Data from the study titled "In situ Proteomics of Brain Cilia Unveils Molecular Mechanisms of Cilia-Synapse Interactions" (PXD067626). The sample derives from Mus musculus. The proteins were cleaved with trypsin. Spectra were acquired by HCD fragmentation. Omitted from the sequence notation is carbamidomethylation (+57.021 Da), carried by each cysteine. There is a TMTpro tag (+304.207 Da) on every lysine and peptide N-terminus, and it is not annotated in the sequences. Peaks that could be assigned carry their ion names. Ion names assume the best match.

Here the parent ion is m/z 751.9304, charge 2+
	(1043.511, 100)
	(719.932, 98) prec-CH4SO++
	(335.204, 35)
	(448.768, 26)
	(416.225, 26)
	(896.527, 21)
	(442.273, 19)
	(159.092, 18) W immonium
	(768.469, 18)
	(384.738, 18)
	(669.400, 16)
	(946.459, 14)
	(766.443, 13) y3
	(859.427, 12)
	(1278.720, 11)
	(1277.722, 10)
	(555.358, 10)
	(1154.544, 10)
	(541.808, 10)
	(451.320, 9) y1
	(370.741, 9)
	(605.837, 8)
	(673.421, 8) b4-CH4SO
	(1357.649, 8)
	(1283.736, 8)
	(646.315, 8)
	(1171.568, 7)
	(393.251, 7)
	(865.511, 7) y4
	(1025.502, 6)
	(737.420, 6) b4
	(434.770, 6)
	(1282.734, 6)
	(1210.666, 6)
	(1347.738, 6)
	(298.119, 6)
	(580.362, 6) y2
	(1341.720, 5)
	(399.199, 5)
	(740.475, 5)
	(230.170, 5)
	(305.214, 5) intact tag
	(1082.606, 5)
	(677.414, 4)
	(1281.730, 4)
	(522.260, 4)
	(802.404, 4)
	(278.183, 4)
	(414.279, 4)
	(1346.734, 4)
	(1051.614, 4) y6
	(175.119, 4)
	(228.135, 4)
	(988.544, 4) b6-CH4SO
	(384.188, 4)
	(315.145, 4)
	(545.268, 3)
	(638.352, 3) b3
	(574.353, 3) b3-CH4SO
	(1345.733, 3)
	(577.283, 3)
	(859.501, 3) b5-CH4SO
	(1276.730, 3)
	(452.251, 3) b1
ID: M[Oxidation]SVVWEK (confidence 90%)
Formula: C56[13C]14H113N11[15N]4O18S
Mass error: +0.2 ppm
Share of listed intensity explained: 27%
Bond coverage: 5 of 6
Protein: Dihydropyrimidinase-related protein 4 (Dpysl4, O35098)
Position in protein: 362-368
Precursor neutral mass: 1501.846 Da